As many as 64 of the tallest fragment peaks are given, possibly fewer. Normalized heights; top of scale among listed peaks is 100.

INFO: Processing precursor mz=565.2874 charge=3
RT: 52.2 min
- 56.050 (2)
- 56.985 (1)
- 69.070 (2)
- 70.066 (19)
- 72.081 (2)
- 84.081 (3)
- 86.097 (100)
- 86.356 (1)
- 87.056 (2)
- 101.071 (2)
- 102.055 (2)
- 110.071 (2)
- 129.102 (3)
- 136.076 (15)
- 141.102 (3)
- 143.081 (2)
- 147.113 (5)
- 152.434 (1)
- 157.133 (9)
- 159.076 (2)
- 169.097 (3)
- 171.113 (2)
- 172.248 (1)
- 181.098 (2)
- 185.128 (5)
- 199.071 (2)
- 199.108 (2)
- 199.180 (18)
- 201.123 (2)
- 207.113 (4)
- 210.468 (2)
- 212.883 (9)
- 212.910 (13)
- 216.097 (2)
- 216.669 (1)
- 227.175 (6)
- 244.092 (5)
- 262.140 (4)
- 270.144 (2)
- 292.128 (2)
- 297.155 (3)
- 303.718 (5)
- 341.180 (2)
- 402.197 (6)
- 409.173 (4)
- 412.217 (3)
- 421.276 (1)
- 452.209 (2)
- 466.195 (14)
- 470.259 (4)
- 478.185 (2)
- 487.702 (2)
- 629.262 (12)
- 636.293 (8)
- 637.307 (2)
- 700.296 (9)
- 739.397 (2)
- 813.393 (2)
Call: IINEPTAASLAYGMDK [90%]
Molecular formula: C74H120N18O25S
Theoretical neutral mass: 1692.8393 Da
Precursor mass error: +0.6 ppm
Intensity explained: 64%
Protein match: Chaperone protein DnaK (dnaK, A0ABN9YJH5)
Ions assigned: y1+ (147.113) | y2+ (262.140) | b2+ (227.175) | b4+ (470.259) | b7+ (739.397) | y1-H2O+ (129.102) | a2+ (199.180) | int(AA) (143.081) | int(LA-CO) (157.133) | int(AS) (159.076) | int(PT-CO) (171.113) | int(PT-H2O) (181.098) | int(LA) (185.128) | int(PT) (199.108) | int(SL) (201.123) | int(NE-CO) (216.097) | int(NE) (244.092) | int(PTA) (270.144) | int(AYG) (292.128) | int(PTAA) (341.180) | immonium P (70.066) | immonium K-NH3 (84.081) | immonium L/I (86.097) | immonium N (87.056) | immonium E (102.055) | immonium Y (136.076)

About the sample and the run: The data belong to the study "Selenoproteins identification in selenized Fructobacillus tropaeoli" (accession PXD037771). Organism of origin: Fructobacillus tropaeoli. Sample conditions: strain: CRL 2034; material: cell-free extract; medium: MRSf; time: 24 h growth; extract: size-exclusion chromatography selenium peak fraction, trypsin digest. Peptides were produced with trypsin as the protease. Tandem mass spectra were obtained on Q Exactive HF by means of HCD fragmentation.